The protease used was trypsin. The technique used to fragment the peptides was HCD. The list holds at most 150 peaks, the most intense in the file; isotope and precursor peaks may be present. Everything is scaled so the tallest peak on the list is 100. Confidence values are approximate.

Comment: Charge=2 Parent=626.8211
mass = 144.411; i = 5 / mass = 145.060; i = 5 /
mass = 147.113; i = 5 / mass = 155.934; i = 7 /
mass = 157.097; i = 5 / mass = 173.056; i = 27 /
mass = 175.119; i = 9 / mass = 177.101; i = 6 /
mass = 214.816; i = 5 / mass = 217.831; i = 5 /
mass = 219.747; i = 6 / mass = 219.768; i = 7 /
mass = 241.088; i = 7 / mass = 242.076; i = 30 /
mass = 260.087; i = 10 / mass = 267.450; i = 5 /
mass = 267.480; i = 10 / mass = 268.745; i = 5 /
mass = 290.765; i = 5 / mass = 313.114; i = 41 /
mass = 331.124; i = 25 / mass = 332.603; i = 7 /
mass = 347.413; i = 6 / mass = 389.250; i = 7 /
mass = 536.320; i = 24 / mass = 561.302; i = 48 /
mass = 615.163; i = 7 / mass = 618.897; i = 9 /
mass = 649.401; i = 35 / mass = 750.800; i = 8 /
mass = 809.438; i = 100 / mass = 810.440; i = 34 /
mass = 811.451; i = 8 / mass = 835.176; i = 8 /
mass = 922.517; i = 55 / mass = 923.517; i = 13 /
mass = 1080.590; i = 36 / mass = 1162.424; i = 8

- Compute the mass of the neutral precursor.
  1251.628 Da = 2 × (m/z − 1.00728).

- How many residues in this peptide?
  Peptide length = 10 residues.

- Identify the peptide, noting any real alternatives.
  (carb)-ESALC(cam)LFTLR, very high

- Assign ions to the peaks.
  y1 (175.119), y3 (389.250), y4 (536.320), y5 (649.401), y6 (809.438), y7 (922.517), y9 (1080.590), b1 (173.056), b2 (260.087), b3 (331.124), b2-H2O (242.076), b3-H2O (313.114), a1 (145.060), y6 isotope (810.440), y6 2nd isotope (811.451), y7 isotope (923.517)

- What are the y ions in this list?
  y1, y3, y4, y5, y6, y7 and y9.

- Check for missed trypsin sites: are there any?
  The peptide contains none.